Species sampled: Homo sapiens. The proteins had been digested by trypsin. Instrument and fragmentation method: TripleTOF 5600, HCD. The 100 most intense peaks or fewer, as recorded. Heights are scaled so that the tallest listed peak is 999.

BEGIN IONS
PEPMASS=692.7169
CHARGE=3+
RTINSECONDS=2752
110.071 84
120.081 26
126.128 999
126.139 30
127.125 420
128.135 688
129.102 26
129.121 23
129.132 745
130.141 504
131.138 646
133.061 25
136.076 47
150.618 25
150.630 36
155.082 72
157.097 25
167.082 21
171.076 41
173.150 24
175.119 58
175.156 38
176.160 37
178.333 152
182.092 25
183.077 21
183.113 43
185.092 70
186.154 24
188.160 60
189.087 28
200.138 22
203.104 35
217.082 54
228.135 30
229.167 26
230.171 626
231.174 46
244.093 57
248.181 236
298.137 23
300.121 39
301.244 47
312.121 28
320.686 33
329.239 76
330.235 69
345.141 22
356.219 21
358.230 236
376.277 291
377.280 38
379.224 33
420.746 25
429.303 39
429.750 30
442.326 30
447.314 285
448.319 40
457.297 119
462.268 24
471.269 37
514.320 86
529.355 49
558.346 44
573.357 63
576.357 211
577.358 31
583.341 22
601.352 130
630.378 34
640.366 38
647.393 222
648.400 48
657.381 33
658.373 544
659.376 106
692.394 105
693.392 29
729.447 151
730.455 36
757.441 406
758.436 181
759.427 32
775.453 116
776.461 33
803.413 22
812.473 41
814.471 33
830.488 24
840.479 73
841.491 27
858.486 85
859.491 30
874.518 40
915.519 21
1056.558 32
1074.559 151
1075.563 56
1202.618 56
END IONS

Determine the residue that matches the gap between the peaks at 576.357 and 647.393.
The spacing of 71.036 matches alanine (A), whose residue mass is 71.037.

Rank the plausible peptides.
(+229.16)-QVGSGVTTDQVQAEAK(+229.16)
Certainty: secure, 99%
Other contenders: n/a

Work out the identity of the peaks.
reporter ion 126.128 | reporter ion 129.132 | reporter ion 128.135 | reporter ion 131.138 | tag ion 230.171 | b5 658.373 | reporter ion 130.141 | reporter ion 127.125 | b6 757.441 | y1 376.277 | y2 447.314 | b1 358.230 | y4 647.393 | y3 576.357 | a6 729.447 | b9 1074.559 | b4 601.352 | b2 457.297 | y5 775.453 | b5 isotope 659.376 | b3 514.320 | b7 858.486 | b7-H2O 840.479 | int(TT-H2O) 185.092 | a1 330.235 | a4 573.357 | int(DQ) 244.093 | b9 isotope 1075.563 | b10 1202.618 | int(TD) 217.082 | y4 isotope 648.400 | tag ion isotope 231.174 | y3-H2O 558.346 | y6 874.518 | y2 isotope 448.319 | a2 429.303 | b5-H2O 640.366 | y1 isotope 377.280 | a6 isotope 730.455 | int(TT) 203.104 | a5 630.378 | y5-H2O++ 379.224 | y5 isotope 776.461 | b9-H2O 1056.558 | y3 isotope 577.358 | int(QV) 228.135 | b7 isotope 859.491 | int(TD-CO) 189.087 | int(VG-CO) 129.102 | int(VG) 157.097 | int(QV-CO) 200.138 | b4-H2O 583.341 | int(TDQ) 345.141

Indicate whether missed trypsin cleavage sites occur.
No, none.

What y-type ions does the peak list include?
y1, y2, y3, y4, y5 and y6.

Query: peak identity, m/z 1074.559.
What appears at m/z 1074.559 is b9, namely the first 9 residues (QVGSGVTTD), charge 1+.